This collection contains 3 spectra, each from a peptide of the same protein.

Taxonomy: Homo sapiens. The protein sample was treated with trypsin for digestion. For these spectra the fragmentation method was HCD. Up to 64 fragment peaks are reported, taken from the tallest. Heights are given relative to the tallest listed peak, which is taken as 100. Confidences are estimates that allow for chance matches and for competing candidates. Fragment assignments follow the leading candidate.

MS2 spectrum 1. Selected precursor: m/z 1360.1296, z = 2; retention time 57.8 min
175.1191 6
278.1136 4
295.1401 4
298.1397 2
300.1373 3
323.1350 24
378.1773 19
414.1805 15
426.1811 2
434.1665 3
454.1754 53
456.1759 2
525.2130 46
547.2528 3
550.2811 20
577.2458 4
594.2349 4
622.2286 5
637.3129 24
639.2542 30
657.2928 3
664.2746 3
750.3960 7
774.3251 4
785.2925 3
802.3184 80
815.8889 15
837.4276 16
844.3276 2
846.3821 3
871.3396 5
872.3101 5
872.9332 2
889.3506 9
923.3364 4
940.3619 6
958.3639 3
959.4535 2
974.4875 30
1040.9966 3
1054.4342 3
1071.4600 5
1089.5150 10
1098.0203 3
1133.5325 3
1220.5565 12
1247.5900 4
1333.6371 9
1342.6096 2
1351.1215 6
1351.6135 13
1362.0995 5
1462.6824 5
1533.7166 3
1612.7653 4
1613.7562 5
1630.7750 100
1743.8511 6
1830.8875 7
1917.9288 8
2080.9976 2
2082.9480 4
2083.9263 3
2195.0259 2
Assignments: 175.1191 y1+, 550.2811 y4+, 637.3129 y5+, 750.3960 y6+, 837.4276 y7+, 974.4875 y8+, 1089.5150 y9+, 1220.5565 y10+, 1333.6371 y11+, 1462.6824 y12+, 1533.7166 y13+, 1630.7750 y14+, 815.8889 y14++, 1743.8511 y15+, 1830.8875 y16+, 1917.9288 y17+, 2080.9976 y18+, 1040.9966 y18++, 2195.0259 y19+, 1098.0203 y19++, 1133.5325 y20++, 1247.5900 y22++, 323.1350 b3+, 454.1754 b4+, 525.2130 b5+, 639.2542 b6+, 802.3184 b7+, 889.3506 b8+, 1612.7653 y14-H2O+, 1613.7562 y14-NH3+, 622.2286 b6-NH3+, 785.2925 b7-NH3+, 871.3396 b8-H2O+, 958.3639 b9-H2O+, 1071.4600 b10-H2O+, 295.1401 a3+, 426.1811 a4+, 774.3251 a7+, 1351.1215 precursor-H2O++, 1351.6135 precursor-NH3++, 278.1136 int(NY), 298.1397 int(PAE), 300.1373 int(PMA), 414.1805 int(NPMA), 577.2458 int(PMANY), 657.2928 int(PAEIMD), 664.2746 int(PMANYS)
Candidates, best first: {"[Gln->pyro-Glu]-QNPMANYSSIPAEIMDHSISPFMR": 0.90}

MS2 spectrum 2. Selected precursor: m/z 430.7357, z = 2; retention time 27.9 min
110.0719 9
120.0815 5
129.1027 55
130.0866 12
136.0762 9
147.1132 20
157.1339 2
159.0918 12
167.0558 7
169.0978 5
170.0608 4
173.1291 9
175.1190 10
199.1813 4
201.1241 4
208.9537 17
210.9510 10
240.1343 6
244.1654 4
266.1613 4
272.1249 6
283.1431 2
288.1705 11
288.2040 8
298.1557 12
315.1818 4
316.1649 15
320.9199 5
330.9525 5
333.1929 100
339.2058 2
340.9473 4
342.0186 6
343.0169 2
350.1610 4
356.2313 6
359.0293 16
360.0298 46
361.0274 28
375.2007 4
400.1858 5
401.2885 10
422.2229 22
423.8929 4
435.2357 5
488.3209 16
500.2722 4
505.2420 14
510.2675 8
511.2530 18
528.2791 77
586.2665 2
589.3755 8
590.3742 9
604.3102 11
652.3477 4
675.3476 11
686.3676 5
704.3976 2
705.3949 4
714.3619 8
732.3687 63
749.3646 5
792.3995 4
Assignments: 147.1132 y1+, 333.1929 y2+, 505.2420 y4+, 604.3102 y5+, 675.3476 y6+, 732.3687 y7+, 356.2313 b4+, 528.2791 b6+, 714.3619 b7+, 129.1027 y1-H2O+, 130.0866 y1-NH3+, 315.1818 y2-H2O+, 316.1649 y2-NH3+, 169.0978 b2-NH3+, 240.1343 b3-NH3+, 339.2058 b4-NH3+, 510.2675 b6-H2O+, 511.2530 b6-NH3+, 686.3676 a7+, 422.2229 precursor-NH3++, 272.1249 int(VGD), 159.0918 imm. W
Candidates, best first: {"KGAVGDWK": 0.99}

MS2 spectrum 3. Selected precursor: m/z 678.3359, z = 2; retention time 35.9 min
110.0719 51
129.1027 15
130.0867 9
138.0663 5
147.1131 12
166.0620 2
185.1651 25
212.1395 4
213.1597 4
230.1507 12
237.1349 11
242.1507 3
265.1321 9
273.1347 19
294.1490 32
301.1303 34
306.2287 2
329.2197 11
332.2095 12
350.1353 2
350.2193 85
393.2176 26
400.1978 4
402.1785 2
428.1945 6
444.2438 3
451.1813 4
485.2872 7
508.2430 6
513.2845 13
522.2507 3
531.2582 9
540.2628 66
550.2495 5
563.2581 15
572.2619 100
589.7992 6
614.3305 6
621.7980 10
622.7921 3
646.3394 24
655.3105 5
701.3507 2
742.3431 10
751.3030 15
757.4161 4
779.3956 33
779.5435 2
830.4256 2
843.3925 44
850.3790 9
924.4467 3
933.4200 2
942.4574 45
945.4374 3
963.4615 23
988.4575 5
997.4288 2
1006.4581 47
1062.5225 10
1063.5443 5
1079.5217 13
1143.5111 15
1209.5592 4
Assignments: 147.1131 y1+, 294.1490 y2+, 393.2176 y3+, 508.2430 y4+, 655.3105 y5+, 742.3431 y6+, 843.3925 y7+, 1006.4581 y8+, 1143.5111 y9+, 572.2619 y9++, 621.7980 y10++, 213.1597 b2+, 350.2193 b3+, 513.2845 b4+, 614.3305 b5+, 701.3507 b6+, 963.4615 b8+, 1062.5225 b9+, 1209.5592 b10+, 129.1027 y1-H2O+, 130.0867 y1-NH3+, 230.1507 y2-CH4SO+, 329.2197 y3-CH4SO+, 444.2438 y4-CH4SO+, 779.3956 y7-CH4SO+, 942.4574 y8-CH4SO+, 988.4575 y8-H2O+, 1079.5217 y9-CH4SO+, 540.2628 y9-CH4SO++, 563.2581 y9-H2O++, 589.7992 y10-CH4SO++, 332.2095 b3-H2O+, 830.4256 b7-H2O+, 945.4374 b8-H2O+, 185.1651 a2+, 485.2872 a4+, 646.3394 precursor-CH4SO++, 237.1349 int(VH), 273.1347 int(HY-CO), 301.1303 int(HY), 350.1353 int(SFD), 400.1978 int(VHY), 402.1785 int(HYT), 451.1813 int(TSFD), 110.0719 imm. H
Candidates, best first: {"IVHYTSFDVM[Oxidation]K": 0.99}

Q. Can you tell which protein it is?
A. Sulfotransferase 1C4 (SULT1C4, O75897).

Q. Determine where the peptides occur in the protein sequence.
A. IVHYTSFDVMK (230-240), QNPMANYSSIPAEIMDHSISPFMR (241-264), KGAVGDWK (265-272).

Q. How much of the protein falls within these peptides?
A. That is 43 of 302 residues, so 14%.